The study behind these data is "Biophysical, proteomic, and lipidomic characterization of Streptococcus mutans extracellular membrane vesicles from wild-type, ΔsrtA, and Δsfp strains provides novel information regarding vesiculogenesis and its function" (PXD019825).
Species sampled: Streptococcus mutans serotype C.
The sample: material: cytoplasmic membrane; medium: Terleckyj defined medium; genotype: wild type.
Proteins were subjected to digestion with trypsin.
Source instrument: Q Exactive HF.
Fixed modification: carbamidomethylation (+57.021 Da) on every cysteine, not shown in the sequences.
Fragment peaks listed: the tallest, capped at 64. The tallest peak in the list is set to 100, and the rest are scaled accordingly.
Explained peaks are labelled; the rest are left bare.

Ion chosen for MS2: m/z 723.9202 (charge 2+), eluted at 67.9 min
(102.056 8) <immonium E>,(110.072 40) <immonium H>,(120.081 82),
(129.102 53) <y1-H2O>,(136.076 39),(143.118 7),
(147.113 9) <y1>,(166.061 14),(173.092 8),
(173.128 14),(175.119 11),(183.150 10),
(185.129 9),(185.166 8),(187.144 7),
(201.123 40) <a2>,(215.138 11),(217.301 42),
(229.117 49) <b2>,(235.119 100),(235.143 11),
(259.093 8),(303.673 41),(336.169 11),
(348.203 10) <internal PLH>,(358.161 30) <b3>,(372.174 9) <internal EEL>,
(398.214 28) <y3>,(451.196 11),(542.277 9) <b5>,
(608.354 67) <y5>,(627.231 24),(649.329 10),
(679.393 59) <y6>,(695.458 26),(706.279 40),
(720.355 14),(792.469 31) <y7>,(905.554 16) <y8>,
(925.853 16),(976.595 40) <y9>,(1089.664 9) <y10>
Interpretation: VEELALLAPLHNK (99%)
Calculated monoisotopic mass: 1445.8242 Da
Explained intensity: 47%
Bond coverage: 9 of 12
Species: Streptococcus mutans
Measured neutral mass: 1445.826 Da
Stretches of unproven order: V1-E2, P9-L10, H11-N12